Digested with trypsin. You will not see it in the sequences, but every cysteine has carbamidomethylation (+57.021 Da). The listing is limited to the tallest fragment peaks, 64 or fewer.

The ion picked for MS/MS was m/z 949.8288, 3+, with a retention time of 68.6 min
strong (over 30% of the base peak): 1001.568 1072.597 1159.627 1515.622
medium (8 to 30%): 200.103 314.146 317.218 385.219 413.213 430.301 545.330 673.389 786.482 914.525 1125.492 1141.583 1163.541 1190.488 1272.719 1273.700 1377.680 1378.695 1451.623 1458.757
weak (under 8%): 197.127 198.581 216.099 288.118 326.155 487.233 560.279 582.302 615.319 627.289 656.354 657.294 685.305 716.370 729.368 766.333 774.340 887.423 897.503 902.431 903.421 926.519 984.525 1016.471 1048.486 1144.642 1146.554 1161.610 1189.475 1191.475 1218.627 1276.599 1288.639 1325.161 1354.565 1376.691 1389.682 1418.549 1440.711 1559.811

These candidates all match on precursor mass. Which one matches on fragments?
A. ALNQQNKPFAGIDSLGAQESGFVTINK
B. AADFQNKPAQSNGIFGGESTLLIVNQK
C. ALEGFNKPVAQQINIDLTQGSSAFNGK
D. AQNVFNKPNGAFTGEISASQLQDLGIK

The peptide is AQNVFNKPNGAFTGEISASQLQDLGIK (D). Matched b and y ions stand at 0 for A, 1 for B, 1 for C and 19 for D.

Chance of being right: 0.99
Fragment assignments: 200.103 -> b2; 216.099 -> internal-SQ; 288.118 -> internal-TGE; 314.146 -> b3; 317.218 -> y3; 385.219 -> a4; 413.213 -> b4; 430.301 -> y4; 487.233 -> internal-PNGAF; 545.330 -> y5; 560.279 -> b5; 656.354 -> y6-NH3; 657.294 -> b6-NH3; 673.389 -> y6; 786.482 -> y7; 897.503 -> y8-NH3; 914.525 -> y8; 984.525 -> y9-NH3; 1001.568 -> y9; 1072.597 -> y10; 1141.583 -> b11; 1159.627 -> y11; 1272.719 -> y12; 1288.639 -> b12; 1389.682 -> b13; 1458.757 -> y14; 1559.811 -> y15